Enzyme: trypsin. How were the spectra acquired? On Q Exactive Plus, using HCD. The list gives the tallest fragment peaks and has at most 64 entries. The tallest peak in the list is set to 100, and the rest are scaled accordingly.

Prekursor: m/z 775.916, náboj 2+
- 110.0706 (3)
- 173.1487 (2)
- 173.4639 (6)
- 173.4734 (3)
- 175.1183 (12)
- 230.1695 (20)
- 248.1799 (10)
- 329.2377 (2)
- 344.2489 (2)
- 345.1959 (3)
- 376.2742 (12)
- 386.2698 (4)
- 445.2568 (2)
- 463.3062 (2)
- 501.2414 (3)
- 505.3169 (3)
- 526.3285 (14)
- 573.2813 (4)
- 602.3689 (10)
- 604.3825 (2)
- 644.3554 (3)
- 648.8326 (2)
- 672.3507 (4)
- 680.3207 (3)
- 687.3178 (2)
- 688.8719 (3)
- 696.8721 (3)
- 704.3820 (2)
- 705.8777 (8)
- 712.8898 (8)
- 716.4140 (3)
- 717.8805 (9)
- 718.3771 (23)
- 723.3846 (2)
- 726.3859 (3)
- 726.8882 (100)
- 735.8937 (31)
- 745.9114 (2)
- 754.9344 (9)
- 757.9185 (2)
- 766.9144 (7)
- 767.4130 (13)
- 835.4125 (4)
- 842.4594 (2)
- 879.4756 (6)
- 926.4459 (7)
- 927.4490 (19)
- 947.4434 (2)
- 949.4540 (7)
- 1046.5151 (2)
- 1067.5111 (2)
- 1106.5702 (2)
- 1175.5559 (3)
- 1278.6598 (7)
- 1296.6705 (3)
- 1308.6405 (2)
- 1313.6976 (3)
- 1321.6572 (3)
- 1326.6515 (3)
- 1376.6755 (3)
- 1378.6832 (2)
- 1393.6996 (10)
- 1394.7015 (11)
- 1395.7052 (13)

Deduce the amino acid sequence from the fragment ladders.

From precursor m/z 775.916 and charge 2+, the neutral mass comes to 1549.817 Da.

Stepping through the y ions from the C-terminus, beginning from water plus a proton (19.018):
y1 376.2742: +357.2564 = K(+229.16)
y2 505.3169: +129.0427 = E
y3 602.3689: +97.0520 = P
y4 716.4140: +114.0451 = N
y5 879.4756: +163.0616 = Y
Difference between MH+ and the last y ion: 671.35 = an unread stretch

Reading from the N-terminal end, the b series starts at a proton (1.007):
b1 345.1959: +344.1886 = D with the terminal +229.16
b3 573.2813: +228.0854 = a gap that could be M + P, or N + N
b4 672.3507: +99.0694 = V
b5 835.4125: +163.0618 = Y
b6 949.4540: +114.0415 = N
b7 1046.5151: +97.0611 = P
b8 1175.5559: +129.0408 = E
Taking water and the last b ion from MH+ leaves 357.26 = K(+229.16)

From these steps alone: [TMT6plex]-D(228.0854 Da)VYNPEK[TMT6plex].

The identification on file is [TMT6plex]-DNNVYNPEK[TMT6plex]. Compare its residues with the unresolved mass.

NN accounts for the 228.0854 gap (calc. 228.086).
Total: 1549.814 Da calculated, 1549.817 Da from the precursor.

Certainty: very high
Annotation: 230.1695 [tag ion], 345.1959 [b1], 376.2742 [y1], 505.3169 [y2], 573.2813 [b3], 602.3689 [y3], 644.3554 [a4], 672.3507 [b4], 716.4140 [y4], 766.9144 [p-18^2+], 835.4125 [b5], 879.4756 [y5], 949.4540 [b6], 1046.5151 [b7], 1175.5559 [b8]